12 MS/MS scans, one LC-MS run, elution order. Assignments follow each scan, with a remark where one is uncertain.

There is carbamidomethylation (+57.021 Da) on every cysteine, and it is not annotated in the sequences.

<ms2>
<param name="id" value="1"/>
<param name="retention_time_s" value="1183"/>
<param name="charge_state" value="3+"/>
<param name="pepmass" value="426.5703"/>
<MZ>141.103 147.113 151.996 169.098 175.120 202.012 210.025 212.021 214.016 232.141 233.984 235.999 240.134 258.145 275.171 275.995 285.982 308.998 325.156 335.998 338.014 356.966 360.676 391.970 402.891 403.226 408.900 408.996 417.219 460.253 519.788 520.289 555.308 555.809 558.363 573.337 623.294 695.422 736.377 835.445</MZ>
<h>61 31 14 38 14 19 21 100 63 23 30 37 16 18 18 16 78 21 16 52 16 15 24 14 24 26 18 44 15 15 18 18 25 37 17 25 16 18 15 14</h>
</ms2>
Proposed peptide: APAGGTQHALVQK
Probability: 99%
Chemical formula: C55H92N18O17; Precursor error: +0.2 ppm; Residues the ladder does not order: G4-Q7, A9-V11
Fragment matches: y1 = 147.11, y2 = 275.17, y5 = 558.36, y6 = 695.42, y10(2+) = 519.79, y11(2+) = 555.31, y12(3+) = 402.89, b2 = 169.10, b3 = 240.13, b8(2+) = 360.68, y2-NH3 = 258.15, a2 = 141.10, y12(3+) M+1 = 403.23, y10(2+) M+1 = 520.29

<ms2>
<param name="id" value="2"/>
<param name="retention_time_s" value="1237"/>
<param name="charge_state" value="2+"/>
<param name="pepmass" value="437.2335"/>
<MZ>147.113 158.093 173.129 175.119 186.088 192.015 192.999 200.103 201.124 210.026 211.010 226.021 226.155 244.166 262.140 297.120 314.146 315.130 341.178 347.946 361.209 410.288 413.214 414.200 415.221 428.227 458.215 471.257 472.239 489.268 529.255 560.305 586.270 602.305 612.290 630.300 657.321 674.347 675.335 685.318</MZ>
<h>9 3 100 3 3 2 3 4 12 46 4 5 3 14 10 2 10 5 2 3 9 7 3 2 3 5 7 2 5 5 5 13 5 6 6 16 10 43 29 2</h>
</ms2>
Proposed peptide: RWDATPK
Probability: 90%
Chemical formula: C39H60N12O11; Precursor error: +2.3 ppm; Residues the ladder does not order: R1-D3
Fragment matches: y1 = 147.11, y2 = 244.17, b3 = 458.22, b4 = 529.26, b5 = 630.30, y2-H2O = 226.16, b5-H2O = 612.29, a5 = 602.31, precursor-H2O(2+) = 428.23

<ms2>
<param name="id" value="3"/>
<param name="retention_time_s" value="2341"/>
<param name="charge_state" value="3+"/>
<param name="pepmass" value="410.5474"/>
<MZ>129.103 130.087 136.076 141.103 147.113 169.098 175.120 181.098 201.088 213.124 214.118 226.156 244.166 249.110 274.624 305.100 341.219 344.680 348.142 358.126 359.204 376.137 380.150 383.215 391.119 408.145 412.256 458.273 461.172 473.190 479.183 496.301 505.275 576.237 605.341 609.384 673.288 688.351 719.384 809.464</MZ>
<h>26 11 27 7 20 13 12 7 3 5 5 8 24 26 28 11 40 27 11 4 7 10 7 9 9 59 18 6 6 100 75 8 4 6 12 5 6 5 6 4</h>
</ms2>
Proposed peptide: YQEAELLHAR
Probability: 90%
Chemical formula: C54H84N16O17; Precursor error: +0.3 ppm; Residues the ladder does not order: Y1-E3, A4-E5, H8-A9
Fragment matches: y1 = 175.12, y3 = 383.22, y4 = 496.30, y5 = 609.38, y7 = 809.46, imm Y = 136.08

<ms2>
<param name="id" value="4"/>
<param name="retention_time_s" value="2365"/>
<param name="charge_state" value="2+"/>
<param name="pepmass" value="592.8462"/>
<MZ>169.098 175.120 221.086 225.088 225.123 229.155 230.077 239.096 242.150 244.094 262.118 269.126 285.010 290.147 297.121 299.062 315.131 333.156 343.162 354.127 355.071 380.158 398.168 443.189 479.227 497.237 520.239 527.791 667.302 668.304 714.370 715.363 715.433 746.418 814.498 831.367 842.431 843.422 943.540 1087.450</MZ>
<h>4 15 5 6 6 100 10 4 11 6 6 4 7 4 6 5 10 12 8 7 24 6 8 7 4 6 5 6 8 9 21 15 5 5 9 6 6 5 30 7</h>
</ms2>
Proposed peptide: LQEVMRPLAK
Probability: 90%
Chemical formula: C52H93N15O14S; Precursor error: +2.6 ppm; Residues the ladder does not order: L1-Q2, M5-K10
Fragment matches: y6 = 715.43, y7 = 814.50, y8 = 943.54, b2 = 242.15, y9-NH3(2+) = 527.79, b2-NH3 = 225.12

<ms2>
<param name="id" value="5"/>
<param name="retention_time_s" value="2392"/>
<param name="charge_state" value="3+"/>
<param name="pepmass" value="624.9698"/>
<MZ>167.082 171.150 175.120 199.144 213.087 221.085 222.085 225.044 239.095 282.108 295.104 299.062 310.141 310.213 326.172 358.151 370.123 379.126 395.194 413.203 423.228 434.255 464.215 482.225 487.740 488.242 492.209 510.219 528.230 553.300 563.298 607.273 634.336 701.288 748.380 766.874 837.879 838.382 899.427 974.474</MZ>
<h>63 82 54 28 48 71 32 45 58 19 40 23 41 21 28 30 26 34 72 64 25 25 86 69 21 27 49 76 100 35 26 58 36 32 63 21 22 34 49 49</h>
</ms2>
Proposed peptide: VVYGHLDDPENAEMKR
Probability: 90%
Chemical formula: C80H125N23O27S; Precursor error: +2.1 ppm; Residues the ladder does not order: Y3-D8, P9-E10, M14-K15
Fragment matches: y1 = 175.12, y3 = 434.26, y4 = 563.30, y5 = 634.34, y6 = 748.38, y8 = 974.47, y8(2+) = 487.74, y14(2+) = 837.88, b2 = 199.14, b8 = 899.43, a2 = 171.15, int(YGH) = 358.15, y14(2+) M+1 = 838.38

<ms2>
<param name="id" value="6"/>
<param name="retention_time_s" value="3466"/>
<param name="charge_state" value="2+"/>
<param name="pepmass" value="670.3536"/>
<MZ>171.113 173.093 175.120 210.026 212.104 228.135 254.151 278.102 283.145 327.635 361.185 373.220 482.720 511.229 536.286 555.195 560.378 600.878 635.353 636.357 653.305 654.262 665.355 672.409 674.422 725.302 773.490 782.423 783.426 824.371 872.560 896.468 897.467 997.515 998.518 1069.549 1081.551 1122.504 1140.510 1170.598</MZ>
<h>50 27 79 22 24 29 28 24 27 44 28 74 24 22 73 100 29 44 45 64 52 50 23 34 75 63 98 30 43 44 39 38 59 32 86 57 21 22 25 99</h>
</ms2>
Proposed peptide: AVTATNFVYPTR
Probability: 99%
Chemical formula: C61H94N16O18; Precursor error: -0.4 ppm; Residues the ladder does not order: A1-V2, T3-A4, P10-T11
Fragment matches: y1 = 175.12, y3 = 373.22, y4 = 536.29, y5 = 635.35, y6 = 782.42, y7 = 896.47, y8 = 997.52, b2 = 171.11, b3-H2O = 254.15, int(NFV) = 361.19

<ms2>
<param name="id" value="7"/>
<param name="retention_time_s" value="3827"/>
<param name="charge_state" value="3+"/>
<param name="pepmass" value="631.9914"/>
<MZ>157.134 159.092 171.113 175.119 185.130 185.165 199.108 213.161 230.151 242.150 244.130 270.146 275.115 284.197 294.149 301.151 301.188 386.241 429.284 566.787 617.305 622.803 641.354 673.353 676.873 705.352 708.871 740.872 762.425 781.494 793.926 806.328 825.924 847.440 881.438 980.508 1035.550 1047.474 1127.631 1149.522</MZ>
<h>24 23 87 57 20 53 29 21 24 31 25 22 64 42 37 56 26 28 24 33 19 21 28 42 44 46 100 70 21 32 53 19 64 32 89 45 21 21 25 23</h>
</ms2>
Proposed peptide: SGVGIASMGVM(ox)RPELVM(ox)K
Probability: 45%
Other possibilities: SGVGIASM(ox)GVMRPELVM(ox)K, 40%
Localization is not certain.
Fragment matches, assuming the first: y2 = 294.15, y12(2+) = 705.35, y13(2+) = 740.87, y15(2+) = 825.92, b3 = 244.13, b4 = 301.15, y2-CH4SO = 230.15, y10-CH4SO = 1127.63, y12-CH4SO(2+) = 673.35, y13-CH4SO(2+) = 708.87, y15-CH4SO(2+) = 793.93, int(GIA) = 242.15

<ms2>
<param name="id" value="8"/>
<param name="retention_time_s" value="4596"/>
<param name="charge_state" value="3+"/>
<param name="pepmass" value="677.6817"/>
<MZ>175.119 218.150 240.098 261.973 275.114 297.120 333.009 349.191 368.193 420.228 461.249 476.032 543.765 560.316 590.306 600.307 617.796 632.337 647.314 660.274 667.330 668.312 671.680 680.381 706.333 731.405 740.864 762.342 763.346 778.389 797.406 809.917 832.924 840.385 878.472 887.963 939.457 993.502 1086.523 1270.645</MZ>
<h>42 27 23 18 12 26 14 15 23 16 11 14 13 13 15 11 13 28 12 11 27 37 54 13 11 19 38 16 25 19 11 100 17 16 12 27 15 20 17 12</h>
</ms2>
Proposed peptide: QQGVPDRVNEEVFIAMAK
Probability: 90%
Chemical formula: C88H143N25O28S; Precursor error: -1.1 ppm; Residues the ladder does not order: G3-V4, P5-V12, F13-I14, A17-K18
Fragment matches: y2 = 218.15, y3 = 349.19, y4 = 420.23, y6 = 680.38, y14(2+) = 809.92, y16(2+) = 887.96, b2-NH3 = 240.10, b3-NH3 = 297.12, b11-H2O(2+) = 617.80, b12-H2O(2+) = 667.33, b13-H2O(2+) = 740.86, b14-H2O(2+) = 797.41, b15-H2O(2+) = 832.92, precursor-H2O(3+) = 671.68

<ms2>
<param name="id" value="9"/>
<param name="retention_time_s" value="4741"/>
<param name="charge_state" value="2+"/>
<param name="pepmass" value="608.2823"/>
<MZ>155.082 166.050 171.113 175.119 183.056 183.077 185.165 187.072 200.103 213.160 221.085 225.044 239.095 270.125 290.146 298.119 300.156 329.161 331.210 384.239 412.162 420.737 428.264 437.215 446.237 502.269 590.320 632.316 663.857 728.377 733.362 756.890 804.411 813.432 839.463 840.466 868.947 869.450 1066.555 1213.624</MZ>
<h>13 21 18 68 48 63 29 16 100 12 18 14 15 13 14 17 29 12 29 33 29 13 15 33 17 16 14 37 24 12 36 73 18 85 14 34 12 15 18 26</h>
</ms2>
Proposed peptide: (pyro)-QWNATWDGVR
Probability: 99%
Chemical formula: C55H74N16O16; Precursor error: +2.6 ppm; Residues the ladder does not order: Q1-W2, G8-V9
Fragment matches: y1 = 175.12, y3 = 331.21, y4 = 446.24, y5 = 632.32, y6 = 733.36, b2 = 298.12, b3 = 412.16, a2 = 270.13

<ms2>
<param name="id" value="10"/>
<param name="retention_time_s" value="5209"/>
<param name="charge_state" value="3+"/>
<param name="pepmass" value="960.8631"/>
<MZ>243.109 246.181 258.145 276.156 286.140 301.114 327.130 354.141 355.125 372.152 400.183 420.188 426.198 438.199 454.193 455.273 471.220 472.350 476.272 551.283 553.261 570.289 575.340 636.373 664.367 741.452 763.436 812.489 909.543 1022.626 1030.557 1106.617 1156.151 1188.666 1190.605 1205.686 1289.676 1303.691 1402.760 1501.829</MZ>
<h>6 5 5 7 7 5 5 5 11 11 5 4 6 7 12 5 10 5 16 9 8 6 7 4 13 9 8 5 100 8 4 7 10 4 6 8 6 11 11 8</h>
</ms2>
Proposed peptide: GGFEVSIEKANGEVVVDKIPAGPDLIVK
Probability: 60%
Fragment matches: y2 = 246.18, y4 = 472.35, y7 = 741.45, y8 = 812.49, y9 = 909.54, y9(2+) = 455.27, y10 = 1022.63, int(ANG) = 243.11, int(GEV) = 286.14, int(NGE) = 301.11, int(ANGE) = 372.15, int(NGEV) = 400.18, int(PAGPD) = 438.20, int(PAGPDL) = 551.28

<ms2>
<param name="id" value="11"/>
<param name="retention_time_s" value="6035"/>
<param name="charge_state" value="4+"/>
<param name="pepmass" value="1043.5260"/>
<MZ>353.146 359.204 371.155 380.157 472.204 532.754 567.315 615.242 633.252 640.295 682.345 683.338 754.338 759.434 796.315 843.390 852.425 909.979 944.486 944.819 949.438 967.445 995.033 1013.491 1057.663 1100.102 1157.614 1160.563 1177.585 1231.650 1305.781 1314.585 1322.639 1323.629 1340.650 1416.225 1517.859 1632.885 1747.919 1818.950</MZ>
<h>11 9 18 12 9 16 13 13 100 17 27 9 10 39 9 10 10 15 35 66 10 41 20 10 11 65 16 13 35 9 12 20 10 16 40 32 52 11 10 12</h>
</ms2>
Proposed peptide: VNGGPAGEGLDPLYPGESFDPLGLADDPDTFAELKVKEIK
Probability: 90%
Chemical formula: C188H288N44O63; Precursor error: +1.5 ppm; Residues the ladder does not order: V1-L10, P12-L13, P15-F19, P21-L22, G23-L24, P28-D29, T30-F31, A32-K40
Fragment matches: y9 = 1057.66, y11 = 1305.78, y13 = 1517.86, y13(2+) = 759.43, y14 = 1632.89, y15 = 1747.92, y16 = 1818.95, y16(2+) = 909.98, y18(2+) = 995.03, y20(2+) = 1100.10, y21(2+) = 1157.61, y26(2+) = 1416.23, y26(3+) = 944.49, b10 = 852.43, b11 = 967.45, b13 = 1177.59, b14 = 1340.65, b11-H2O = 949.44, b13-NH3 = 1160.56, b14-H2O = 1322.64, b14-NH3 = 1323.63, int(PGES) = 371.16, int(PLGLAD) = 567.32, int(PGESFD) = 633.25, y26(3+) M+1 = 944.82

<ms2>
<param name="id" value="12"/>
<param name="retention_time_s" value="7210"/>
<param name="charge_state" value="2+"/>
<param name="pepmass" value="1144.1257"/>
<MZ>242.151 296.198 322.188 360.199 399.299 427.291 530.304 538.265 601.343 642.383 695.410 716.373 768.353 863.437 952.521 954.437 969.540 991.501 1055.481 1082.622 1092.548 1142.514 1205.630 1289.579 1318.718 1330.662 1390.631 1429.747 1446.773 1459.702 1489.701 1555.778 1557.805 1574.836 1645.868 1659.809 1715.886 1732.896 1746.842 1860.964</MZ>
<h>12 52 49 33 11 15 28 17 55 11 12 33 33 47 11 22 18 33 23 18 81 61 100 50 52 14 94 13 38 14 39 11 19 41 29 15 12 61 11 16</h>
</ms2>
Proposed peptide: VTLLQSAQQILTQFDAGLGQR
Probability: 99%
Chemical formula: C100H167N29O32; Precursor error: +1.6 ppm; Residues the ladder does not order: V1-L4, G17-L18, G19-R21
Fragment matches: y3 = 360.20, y5 = 530.30, y6 = 601.34, y7 = 716.37, y8 = 863.44, y9 = 991.50, y10 = 1092.55, y11 = 1205.63, y12 = 1318.72, y13 = 1446.77, y14 = 1574.84, y15 = 1645.87, y16 = 1732.90, y17 = 1860.96, b4 = 427.29, b6 = 642.38, b9 = 969.54, b10 = 1082.62, y10-NH3(2+) = 538.27, y13-NH3 = 1429.75, y14-NH3 = 1557.81, y16-NH3 = 1715.89, b3-H2O = 296.20, b7-H2O = 695.41, b9-NH3 = 952.52, a4 = 399.30, int(LQ) = 242.15

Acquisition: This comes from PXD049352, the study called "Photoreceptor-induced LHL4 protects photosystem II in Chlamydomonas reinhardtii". The sample analysed here came from Chlamydomonas reinhardtii. The study examines how the LHC-like protein LHL4, induced by UV-B and blue light photoreceptor signalling in Chlamydomonas reinhardtii, protects photosystem II under light stress. Crosslinking mass spectrometry was applied to LHL4-containing blue native gel bands from thylakoids to map its interaction with monomeric photosystem II core complexes. The digest was prepared with trypsin. The data come from Orbitrap Exploris 480.